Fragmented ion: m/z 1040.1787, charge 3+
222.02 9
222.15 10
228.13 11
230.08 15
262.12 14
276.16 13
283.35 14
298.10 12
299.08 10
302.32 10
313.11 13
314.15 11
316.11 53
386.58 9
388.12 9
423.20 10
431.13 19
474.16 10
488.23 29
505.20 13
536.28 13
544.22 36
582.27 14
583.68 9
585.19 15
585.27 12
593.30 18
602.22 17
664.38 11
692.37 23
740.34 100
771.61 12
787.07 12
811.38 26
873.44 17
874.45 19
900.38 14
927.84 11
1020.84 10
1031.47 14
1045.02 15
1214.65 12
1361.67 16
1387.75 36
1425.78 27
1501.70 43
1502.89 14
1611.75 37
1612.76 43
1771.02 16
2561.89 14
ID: GADNFNAQVIILNHPGQINAGYAPVLDC[Carbamidomethyl]H
Confidence in the match: very likely, 90%
Modifications: carbamidomethylation on C28
Chemical formula: C137H208N40O42S
Error: +1.7 ppm
Cleavages seen: 9 of 28
Termini: one end was not made by the enzyme
What each peak is: 316.11 (y2 +C[Carbamidomethyl]H) | 431.13 (y3 +D) | 544.22 (y4 +L) | 740.34 (y6 +PV) | 811.38 (y7 +A) | 1031.47 (y9 +GY) | 1611.75 (y15) | 1045.02 (y19++) | 505.20 (b5) | 298.10 (y2-H2O) | 602.22 (b6-NH3) | 900.38 (b9-NH3) | 314.15 (int. NAQ) | 585.27 (int. PVLDC[Carbamidomethyl]) | 1612.76 (y15 M+1)

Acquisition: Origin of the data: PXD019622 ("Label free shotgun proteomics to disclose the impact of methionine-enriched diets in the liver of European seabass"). Sample species: Dicentrarchus labrax. Experimental condition: material: liver; time: 85 days of feeding. Protease for the digest: trypsin. Instrument | Q Exactive.